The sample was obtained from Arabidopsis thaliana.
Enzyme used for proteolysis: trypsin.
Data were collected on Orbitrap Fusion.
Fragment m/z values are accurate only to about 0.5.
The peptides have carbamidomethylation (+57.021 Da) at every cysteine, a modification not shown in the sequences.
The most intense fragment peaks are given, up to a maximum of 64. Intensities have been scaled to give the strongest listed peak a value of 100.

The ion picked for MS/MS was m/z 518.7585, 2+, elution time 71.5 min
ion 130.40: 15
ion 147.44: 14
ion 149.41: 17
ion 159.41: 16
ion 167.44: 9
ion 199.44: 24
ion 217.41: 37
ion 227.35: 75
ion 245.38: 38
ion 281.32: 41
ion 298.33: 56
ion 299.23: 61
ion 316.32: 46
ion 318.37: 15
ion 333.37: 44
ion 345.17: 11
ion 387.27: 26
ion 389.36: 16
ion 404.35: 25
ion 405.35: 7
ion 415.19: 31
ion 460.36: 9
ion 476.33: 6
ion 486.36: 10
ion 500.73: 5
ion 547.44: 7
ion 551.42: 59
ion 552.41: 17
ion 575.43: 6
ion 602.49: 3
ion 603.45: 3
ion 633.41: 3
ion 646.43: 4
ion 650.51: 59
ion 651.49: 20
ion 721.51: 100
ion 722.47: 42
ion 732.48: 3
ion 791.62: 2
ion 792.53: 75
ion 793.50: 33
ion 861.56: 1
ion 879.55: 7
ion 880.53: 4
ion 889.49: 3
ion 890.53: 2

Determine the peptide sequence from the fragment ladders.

With m/z 518.7585 and charge 2+, the precursor has a neutral mass of 1035.502 Da.

With water plus a proton (19.018) as the starting point, the y ladder from the C-terminus reads:
y2 333.37: +314.35 = a gap that fits K/Q + W (order open)
y3 404.35: +70.98 = A
y4 551.42: +147.07 = F
y5 650.51: +99.09 = V
y6 721.51: +71.00 = A
y7 792.53: +71.02 = A
y8 879.55: +87.02 = S
Gap from the last y ion to MH+: 156.96 = a gap that this step does not resolve

Take a proton (1.007) as the start and read the b series from the N-terminus:
b2 245.38: +244.37 = a gap that fits D + E, or F + P, or L/I + M, or M(+15.99) + P (order open)
b3 316.32: +70.94 = A
b4 387.27: +70.95 = A
b5 486.36: +99.09 = V
b? 890.53: +404.17 = a gap that this step does not resolve
Between the last b ion and the whole peptide (MH+ - H2O): 127.97 = K/Q

The complement of y 333.37 lies 186.38 from b 890.53: W

Putting the steps together: [156.96 Da]SAAVFAW(K/Q). This is not a full sequence.

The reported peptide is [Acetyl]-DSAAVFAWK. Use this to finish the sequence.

[Acetyl]-D weighs 157.038, for the gap of 156.96.
Its calculated mass is 1035.503 Da, and the precursor gives 1035.502.

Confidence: 0.85
Labelled peaks: 333.37 -> y2; 404.35 -> y3; 551.42 -> y4; 650.51 -> y5; 721.51 -> y6; 792.53 -> y7; 879.55 -> y8; 245.38 -> b2; 316.32 -> b3; 387.27 -> b4; 486.36 -> b5; 890.53 -> b8; 861.56 -> y8-H2O; 405.35 -> y3 isotope; 552.41 -> y4 isotope; 651.49 -> y5 isotope; 722.47 -> y6 isotope; 793.50 -> y7 isotope; 880.53 -> y8 isotope